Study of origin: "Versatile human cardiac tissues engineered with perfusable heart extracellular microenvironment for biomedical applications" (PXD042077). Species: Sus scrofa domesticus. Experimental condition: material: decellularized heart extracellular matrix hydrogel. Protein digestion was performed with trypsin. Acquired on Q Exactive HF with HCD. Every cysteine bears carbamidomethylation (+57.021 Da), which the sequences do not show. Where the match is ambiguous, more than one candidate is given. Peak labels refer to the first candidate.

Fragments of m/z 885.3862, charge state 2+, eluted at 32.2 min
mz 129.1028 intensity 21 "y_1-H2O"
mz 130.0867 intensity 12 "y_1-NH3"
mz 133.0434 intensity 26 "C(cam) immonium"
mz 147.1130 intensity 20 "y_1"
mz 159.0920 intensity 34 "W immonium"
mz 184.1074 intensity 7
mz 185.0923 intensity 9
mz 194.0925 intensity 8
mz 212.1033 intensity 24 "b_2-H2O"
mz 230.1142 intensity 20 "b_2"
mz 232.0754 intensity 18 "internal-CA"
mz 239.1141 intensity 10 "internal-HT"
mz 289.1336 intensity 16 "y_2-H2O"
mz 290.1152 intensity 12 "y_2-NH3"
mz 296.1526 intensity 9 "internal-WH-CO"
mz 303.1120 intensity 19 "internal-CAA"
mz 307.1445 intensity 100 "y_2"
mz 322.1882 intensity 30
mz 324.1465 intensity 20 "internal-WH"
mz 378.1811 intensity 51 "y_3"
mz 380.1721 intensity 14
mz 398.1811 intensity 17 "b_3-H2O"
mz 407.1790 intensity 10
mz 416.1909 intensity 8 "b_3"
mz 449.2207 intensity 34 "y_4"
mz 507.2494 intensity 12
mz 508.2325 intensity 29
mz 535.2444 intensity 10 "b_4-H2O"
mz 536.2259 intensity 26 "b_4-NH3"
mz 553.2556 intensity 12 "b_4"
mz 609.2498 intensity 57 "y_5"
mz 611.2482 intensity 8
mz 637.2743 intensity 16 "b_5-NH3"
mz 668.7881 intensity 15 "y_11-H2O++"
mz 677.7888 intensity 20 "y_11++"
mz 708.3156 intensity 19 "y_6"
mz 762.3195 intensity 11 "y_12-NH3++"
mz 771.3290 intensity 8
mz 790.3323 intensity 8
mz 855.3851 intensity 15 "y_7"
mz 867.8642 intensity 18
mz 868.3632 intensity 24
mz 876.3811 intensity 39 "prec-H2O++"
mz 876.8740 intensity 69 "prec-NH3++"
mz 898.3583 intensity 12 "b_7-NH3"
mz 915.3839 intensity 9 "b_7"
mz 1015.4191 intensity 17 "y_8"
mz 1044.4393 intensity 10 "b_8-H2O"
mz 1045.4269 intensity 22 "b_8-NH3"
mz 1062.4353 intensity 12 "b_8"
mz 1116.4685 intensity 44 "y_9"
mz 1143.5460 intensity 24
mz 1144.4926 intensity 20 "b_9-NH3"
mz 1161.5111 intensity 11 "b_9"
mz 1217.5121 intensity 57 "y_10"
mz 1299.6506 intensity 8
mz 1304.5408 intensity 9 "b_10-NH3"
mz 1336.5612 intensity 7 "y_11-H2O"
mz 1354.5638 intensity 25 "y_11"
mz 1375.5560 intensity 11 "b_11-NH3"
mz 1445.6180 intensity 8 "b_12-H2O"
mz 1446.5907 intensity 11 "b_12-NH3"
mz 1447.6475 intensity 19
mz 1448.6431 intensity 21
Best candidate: QTWHTTCFVCAACK (99%)
Modified residues: only the fixed ones; Theoretical neutral mass: 1768.7484 Da; Precursor error: +5.4 ppm; Intensity explained: 81%; Bonds covered: 12 of 13; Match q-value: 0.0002; Neutral mass: 1768.758 Da; Residues whose order the peaks leave open: Q1-T2